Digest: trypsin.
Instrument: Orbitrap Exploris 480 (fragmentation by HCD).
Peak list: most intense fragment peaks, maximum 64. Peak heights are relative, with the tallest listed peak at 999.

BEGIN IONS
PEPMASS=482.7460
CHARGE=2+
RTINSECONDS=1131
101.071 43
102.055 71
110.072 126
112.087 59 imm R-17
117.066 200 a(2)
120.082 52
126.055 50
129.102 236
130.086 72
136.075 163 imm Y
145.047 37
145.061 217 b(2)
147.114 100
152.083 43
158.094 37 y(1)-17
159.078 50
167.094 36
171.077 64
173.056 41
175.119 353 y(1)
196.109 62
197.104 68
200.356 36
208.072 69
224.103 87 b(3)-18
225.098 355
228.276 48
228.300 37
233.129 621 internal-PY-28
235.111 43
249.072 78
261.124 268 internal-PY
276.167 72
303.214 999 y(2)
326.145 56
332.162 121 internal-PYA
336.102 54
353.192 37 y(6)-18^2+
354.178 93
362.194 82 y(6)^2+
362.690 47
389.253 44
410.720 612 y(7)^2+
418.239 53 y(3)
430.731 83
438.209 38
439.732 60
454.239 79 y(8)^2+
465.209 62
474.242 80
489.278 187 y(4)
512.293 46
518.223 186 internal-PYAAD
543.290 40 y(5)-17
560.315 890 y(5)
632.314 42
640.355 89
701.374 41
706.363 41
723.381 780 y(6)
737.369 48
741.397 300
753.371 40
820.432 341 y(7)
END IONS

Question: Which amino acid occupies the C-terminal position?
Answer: It is arginine (R).

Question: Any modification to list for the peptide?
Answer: None.

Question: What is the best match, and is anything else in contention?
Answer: GSPYAADKR (confident)

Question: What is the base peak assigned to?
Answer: m/z 303.214 is identified as y(2), representing the last 2 residues (KR), charge 1+.